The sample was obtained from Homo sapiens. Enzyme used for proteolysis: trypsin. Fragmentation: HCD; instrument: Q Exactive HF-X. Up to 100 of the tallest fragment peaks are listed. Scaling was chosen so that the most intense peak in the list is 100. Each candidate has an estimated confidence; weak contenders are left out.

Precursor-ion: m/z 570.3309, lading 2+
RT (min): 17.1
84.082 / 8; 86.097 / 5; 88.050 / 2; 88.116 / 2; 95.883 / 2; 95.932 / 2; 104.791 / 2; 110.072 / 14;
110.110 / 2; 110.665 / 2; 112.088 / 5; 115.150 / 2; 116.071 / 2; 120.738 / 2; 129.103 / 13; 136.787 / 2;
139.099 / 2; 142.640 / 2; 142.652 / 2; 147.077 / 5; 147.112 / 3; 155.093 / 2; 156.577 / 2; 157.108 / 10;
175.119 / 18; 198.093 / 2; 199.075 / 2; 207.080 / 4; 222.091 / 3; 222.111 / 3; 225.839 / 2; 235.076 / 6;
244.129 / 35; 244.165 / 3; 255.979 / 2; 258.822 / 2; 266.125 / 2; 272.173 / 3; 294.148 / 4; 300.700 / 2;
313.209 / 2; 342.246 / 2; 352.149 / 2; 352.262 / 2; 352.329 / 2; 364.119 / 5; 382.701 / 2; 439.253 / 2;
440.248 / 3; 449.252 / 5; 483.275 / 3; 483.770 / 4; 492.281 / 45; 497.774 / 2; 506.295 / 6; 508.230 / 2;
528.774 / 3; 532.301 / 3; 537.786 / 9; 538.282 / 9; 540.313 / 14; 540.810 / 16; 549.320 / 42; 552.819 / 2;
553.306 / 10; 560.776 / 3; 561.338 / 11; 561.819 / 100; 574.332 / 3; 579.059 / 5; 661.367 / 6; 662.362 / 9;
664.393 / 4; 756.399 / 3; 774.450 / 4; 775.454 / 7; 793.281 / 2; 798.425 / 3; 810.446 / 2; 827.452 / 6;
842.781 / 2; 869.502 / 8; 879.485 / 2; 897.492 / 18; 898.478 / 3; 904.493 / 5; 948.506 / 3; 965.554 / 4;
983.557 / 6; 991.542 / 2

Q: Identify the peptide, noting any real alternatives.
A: RRYPAHLAR
P(correct): 85%
Lower-ranked matches: none of these, probability 15%

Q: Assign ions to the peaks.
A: 175.119 -> y1 | 664.393 -> y6 | 827.452 -> y7 | 983.557 -> y8 | 492.281 -> y8^2 | 313.209 -> b2 | 965.554 -> b8 | 483.275 -> b8^2 | 157.108 -> y1-18 | 483.770 -> y8-17^2 | 382.701 -> b6-17^2 | 561.819 -> prec-17^2 | 86.097 -> immonium L/I | 110.072 -> immonium H | 112.088 -> immonium R-17

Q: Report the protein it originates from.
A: dCTP pyrophosphatase 1 (DCTPP1, Q9H773), residues 127 to 135.

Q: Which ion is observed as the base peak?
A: The signal at m/z 561.819 is annotated prec-17^2: the whole peptide after loss of ammonia.